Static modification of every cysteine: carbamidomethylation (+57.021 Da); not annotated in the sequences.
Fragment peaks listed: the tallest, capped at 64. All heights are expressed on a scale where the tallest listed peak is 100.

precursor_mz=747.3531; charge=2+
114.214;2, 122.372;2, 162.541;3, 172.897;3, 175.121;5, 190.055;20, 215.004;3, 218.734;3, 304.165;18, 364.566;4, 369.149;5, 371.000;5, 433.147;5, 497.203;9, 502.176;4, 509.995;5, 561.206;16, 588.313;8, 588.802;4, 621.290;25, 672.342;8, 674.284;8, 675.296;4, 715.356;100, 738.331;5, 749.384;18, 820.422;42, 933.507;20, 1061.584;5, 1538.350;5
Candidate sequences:
1. (ac)-M(ox)ENQLAKSTEER, near certain, 99%
Modified residues: acetylation on the N-terminus and oxidation on M1 | Mass error: +5.9 ppm | Cleavages seen: 9 of 11 | Taxon: Homo sapiens | Precursor neutral mass: 1492.692 Da | Residues the ladder does not order: S8-E10
Labelled peaks: 175.121: y1; 304.165: y2; 621.290: y5; 749.384: y6; 820.422: y7; 933.507: y8; 1061.584: y9; 588.313: y10++; 190.055: b1; 433.147: b3; 561.206: b4; 674.284: b5; 497.203: b4-CH4SO; 715.356: precursor-CH4SO++

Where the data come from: Sample: Homo sapiens. The digesting enzyme was trypsin. For these spectra the fragmentation method was HCD.